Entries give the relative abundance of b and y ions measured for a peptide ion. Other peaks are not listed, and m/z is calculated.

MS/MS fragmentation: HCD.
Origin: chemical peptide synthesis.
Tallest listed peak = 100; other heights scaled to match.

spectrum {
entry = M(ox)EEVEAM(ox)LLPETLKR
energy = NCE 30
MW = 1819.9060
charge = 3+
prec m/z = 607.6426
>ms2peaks
175.119, 5 y1
277.085, 5 b2
372.224, 20 y6 2+
406.128, 5 b3
428.766, 3 y7 2+
485.308, 3 y8 2+
505.196, 2 b4
517.346, 5 y4
558.826, 3 y9 2+
594.344, 4 y10 2+
634.239, 3 b5
646.388, 3 y5
658.866, 5 y11 2+
705.276, 9 b6
708.400, 5 y12 2+
743.441, 100 y6
772.921, 6 y13 2+
837.443, 2 y14 2+
852.311, 20 b7
856.525, 7 y7
965.395, 9 b8
969.609, 5 y8
}

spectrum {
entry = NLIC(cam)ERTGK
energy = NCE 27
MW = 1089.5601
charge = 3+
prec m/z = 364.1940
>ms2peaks
147.113, 6 y1
204.134, 2 y2
228.134, 6 b2
231.145, 6 y4 2+
295.666, 8 y5 2+
305.182, 3 y3
341.218, 1 b3
375.682, 100 y6 2+
432.224, 64 y7 2+
461.283, 5 y4
488.766, 6 y8 2+
590.326, 16 y5
750.356, 39 y6
863.440, 1 y7
}

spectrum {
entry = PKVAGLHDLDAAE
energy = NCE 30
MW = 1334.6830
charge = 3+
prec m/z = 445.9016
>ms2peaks
148.060, 100 y1
219.098, 13 y2
226.155, 21 b2
325.223, 8 b3
352.216, 2 b7 2+
396.261, 2 b4
409.730, 14 b8 2+
453.282, 1 b5
466.272, 5 b9 2+
523.785, 57 b10 2+
559.304, 51 b11 2+
566.366, 4 b6
594.822, 12 b12 2+
703.425, 1 b7
818.452, 2 b8
1046.563, 1 b10
1117.600, 2 b11
}

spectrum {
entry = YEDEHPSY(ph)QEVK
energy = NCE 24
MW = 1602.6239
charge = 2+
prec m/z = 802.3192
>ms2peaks
147.113, 16 y1
246.181, 19 y2
293.113, 3 b2
408.140, 6 b3
534.232, 16 y8 2+
537.183, 7 b4
598.753, 20 y9 2+
656.266, 42 y10 2+
674.242, 67 b5
679.732, 10 b10 2+
720.788, 7 y11 2+
729.266, 7 b11 2+
746.312, 2 y5
930.397, 100 y7
1067.456, 19 y8
1229.415, 2 b9
1311.525, 2 y10
1358.457, 25 b10
1457.526, 19 b11
}